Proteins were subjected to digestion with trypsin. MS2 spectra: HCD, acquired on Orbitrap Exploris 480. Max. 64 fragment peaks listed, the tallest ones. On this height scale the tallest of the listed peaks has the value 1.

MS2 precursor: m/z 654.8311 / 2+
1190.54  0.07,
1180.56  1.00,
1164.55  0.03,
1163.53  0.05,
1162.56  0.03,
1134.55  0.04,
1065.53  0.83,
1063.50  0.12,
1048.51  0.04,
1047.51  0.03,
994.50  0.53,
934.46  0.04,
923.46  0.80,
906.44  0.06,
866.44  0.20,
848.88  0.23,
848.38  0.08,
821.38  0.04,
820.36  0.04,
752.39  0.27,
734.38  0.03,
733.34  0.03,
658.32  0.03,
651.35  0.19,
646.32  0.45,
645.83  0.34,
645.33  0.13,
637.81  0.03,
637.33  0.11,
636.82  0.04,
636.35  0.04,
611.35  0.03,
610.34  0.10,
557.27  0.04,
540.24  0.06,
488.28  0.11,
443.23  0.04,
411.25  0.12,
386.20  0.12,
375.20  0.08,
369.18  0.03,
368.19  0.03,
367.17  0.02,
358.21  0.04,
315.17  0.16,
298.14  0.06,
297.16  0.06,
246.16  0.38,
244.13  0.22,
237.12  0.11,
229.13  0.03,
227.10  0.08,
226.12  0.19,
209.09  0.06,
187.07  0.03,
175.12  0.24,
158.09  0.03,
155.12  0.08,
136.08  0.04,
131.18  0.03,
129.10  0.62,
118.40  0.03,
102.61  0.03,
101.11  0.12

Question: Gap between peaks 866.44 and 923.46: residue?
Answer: The gap comes to 57.02. The residue that fits is glycine (G), residue mass 57.02.

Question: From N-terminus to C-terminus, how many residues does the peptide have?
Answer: 12 residues long.

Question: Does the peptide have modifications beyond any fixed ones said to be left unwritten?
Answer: No, nothing to report.

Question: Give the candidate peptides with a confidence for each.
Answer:
1. KDAAGNTYLEAR | confident, 99%

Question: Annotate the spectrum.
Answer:
- 101.11: a1
- 136.08: immonium Y
- 158.09: y1-NH3
- 175.12: y1
- 187.07: int DA
- 226.12: b2-H2O
- 227.10: b2-NH3
- 229.13: y2-NH3
- 244.13: b2
- 246.16: y2
- 297.16: b3-H2O
- 298.14: b3-NH3
- 315.17: b3
- 358.21: a4
- 368.19: b4-H2O
- 369.18: b4-NH3
- 375.20: y3
- 386.20: b4
- 443.23: b5
- 488.28: y4
- 540.24: b6-NH3
- 557.27: b6
- 645.83: prec-H2O 2+
- 646.32: prec-NH3 2+
- 651.35: y5
- 658.32: b7
- 734.38: y6-H2O
- 752.39: y6
- 821.38: b8
- 866.44: y7
- 923.46: y8
- 934.46: b9
- 994.50: y9
- 1048.51: y10-NH3
- 1063.50: b10
- 1065.53: y10
- 1134.55: b11
- 1162.56: y11-H2O
- 1163.53: y11-NH3
- 1180.56: y11

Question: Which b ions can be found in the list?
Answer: b2, b3, b4, b5, b6, b7, b8, b9, b10 and b11.